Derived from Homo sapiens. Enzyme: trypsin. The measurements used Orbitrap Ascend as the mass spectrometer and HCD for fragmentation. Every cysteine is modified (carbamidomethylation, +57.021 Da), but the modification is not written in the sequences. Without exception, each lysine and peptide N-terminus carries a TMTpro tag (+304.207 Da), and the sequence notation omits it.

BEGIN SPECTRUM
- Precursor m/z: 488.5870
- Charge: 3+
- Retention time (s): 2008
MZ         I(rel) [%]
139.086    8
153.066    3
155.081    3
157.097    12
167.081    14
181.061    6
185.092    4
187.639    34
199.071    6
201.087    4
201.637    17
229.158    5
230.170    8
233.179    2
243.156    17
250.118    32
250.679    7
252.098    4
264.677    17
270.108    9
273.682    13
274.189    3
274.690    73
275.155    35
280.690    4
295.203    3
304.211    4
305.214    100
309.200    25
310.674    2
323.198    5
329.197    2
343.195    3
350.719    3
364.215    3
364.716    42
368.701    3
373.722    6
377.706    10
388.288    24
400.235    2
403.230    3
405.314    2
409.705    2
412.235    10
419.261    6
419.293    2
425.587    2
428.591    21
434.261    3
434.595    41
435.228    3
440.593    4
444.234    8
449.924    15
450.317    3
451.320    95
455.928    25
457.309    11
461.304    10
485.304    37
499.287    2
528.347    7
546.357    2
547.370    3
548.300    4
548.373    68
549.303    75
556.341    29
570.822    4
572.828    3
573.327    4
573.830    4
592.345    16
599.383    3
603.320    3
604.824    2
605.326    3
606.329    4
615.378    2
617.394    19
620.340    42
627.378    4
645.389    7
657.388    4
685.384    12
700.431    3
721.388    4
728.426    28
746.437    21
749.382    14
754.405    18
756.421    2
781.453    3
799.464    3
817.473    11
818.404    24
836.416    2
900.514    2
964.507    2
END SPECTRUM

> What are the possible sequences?
  PM[Oxidation]AES[Phospho]PK	0.99

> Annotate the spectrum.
{"y1": 451.320, "y2": 548.373, "y2²⁺": 274.690, "b2": 549.303, "b3": 620.340, "b4": 749.382, "y3-H3PO4": 617.394, "y3-H3PO4²⁺": 309.200, "y4-H3PO4": 746.437, "y4-H3PO4²⁺": 373.722, "y5-H3PO4": 817.473, "y6-H3PO4": 964.507, "b2-CH4SO": 485.304, "b3-CH4SO": 556.341, "b4-CH4SO": 685.384, "b5-H3PO4": 818.404, "a3": 592.345, "a4": 721.388, "p-H3PO4³⁺": 455.928, "tag ion": 305.214}

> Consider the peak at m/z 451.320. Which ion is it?
The ion at m/z 451.320 is y1, corresponding to the last residue (K), charge 1+.